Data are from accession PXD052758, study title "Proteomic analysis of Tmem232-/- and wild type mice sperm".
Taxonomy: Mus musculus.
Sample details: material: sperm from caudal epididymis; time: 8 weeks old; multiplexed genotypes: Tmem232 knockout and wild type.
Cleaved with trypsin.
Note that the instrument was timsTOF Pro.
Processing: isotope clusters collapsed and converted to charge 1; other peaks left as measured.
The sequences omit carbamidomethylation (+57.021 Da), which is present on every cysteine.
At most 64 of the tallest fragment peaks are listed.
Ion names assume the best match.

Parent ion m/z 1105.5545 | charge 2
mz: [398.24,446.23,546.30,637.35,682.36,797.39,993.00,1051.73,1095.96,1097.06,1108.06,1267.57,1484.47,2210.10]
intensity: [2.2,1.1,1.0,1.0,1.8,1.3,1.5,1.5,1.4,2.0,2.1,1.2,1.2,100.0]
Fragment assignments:
b4	398.24
b6	682.36
b7	797.39
parent-NH3 2+	1097.06
parent	2210.10
Possible sequences:
1. NLVAFHDFSSDLENVPHLR [0.60]